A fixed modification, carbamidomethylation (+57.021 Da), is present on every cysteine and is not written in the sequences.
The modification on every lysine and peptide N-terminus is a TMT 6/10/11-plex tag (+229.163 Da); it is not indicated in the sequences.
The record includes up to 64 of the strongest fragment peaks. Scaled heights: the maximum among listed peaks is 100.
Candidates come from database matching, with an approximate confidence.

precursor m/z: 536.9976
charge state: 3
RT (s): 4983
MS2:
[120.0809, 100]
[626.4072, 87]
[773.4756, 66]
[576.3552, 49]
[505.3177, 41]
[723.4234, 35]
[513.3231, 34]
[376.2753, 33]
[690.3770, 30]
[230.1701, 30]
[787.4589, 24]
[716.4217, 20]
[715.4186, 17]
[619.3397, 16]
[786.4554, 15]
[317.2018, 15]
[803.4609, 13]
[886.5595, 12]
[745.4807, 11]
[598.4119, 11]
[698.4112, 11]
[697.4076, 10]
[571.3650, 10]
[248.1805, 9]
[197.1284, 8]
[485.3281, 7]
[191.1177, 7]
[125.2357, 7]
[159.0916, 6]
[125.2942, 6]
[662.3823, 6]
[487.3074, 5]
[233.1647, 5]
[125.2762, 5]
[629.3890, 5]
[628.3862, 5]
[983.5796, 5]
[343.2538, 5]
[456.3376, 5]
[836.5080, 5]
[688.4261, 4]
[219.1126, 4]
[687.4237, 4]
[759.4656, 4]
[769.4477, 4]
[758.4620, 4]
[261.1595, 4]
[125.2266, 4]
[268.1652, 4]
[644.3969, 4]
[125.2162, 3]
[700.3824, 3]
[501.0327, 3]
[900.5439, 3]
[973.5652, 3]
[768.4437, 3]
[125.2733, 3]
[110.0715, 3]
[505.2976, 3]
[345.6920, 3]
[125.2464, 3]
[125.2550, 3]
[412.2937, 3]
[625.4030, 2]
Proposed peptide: SPVLFIFAEK (very high, 99%)
Modifications: only the fixed ones | Molecular formula: C73[13C]8H127N13[15N]2O18 | Mass error: +1.1 ppm | Explained intensity: 66% | Bond coverage: 8 of 9 | Organism: Gadus morhua
Assignments: immonium F 120.0809, int FA-CO 191.1177, int PV 197.1284, int FA 219.1126, intact tag 230.1701, int LF-CO 233.1647, int LF 261.1595, b1 317.2018, y1 376.2753, a3 485.3281, y2-H2O 487.3074, y2 505.3177, b3 513.3231, y3 576.3552, a4 598.4119, b4 626.4072, y4 723.4234, a5 745.4807, b5 773.4756, y5 836.5080, b6 886.5595, y6 983.5796

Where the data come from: Species of origin: Gadus morhua. Experimental condition: material: liver. Cleaved with trypsin. How were the spectra acquired? On Q Exactive, using HCD.